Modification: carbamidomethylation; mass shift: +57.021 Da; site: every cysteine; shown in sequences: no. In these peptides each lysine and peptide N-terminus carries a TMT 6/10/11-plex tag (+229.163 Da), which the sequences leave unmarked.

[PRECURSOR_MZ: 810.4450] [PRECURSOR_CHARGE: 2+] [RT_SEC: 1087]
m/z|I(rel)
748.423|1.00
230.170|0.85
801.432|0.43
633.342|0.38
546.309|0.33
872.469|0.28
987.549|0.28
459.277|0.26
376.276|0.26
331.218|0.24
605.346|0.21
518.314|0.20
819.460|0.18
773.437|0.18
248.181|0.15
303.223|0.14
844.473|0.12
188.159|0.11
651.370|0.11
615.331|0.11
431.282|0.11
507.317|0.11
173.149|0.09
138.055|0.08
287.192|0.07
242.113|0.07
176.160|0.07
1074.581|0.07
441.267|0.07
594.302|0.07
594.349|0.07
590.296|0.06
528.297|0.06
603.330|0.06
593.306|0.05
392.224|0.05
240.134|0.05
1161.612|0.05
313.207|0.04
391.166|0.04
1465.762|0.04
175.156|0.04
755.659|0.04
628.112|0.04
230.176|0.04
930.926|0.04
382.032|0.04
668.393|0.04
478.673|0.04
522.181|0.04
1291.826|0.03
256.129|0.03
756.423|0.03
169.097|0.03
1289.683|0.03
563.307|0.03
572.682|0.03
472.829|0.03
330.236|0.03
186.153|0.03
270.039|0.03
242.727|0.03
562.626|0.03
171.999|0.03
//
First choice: TQSSPAAPGSMK [99%]
PTMs: only the fixed ones | Monoisotopic mass: 1618.8754 Da | Mass error: +0.0 ppm | Intensity explained: 79% | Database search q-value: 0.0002 | Species: Rattus norvegicus
Peak identities: 748.423 -> y5+; 230.170 -> whole tag; 801.432 -> b6+; 633.342 -> b4+; 546.309 -> b3+; 872.469 -> b7+; 987.549 -> y8+; 459.277 -> b2+; 376.276 -> y1+; 331.218 -> b1+; 605.346 -> a4+; 518.314 -> a3+; 819.460 -> y6+; 773.437 -> a6+; 303.223 -> a1+; 844.473 -> a7+; 651.370 -> y4+; 615.331 -> b4-H2O+; 431.282 -> a2+; 507.317 -> y2+; 242.113 -> int. PGS; 1074.581 -> y9+; 441.267 -> b2-H2O+; 594.349 -> y3+; 528.297 -> b3-H2O+; 240.134 -> int. PAA; 1161.612 -> y10+; 256.129 -> int. SPA; 169.097 -> int. PA; 1289.683 -> y11+

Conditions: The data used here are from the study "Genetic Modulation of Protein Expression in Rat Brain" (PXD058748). This sample is of Rattus norvegicus origin. Digested with trypsin. The peptide ions were fragmented by HCD; the mass spectrometer was Orbitrap Fusion.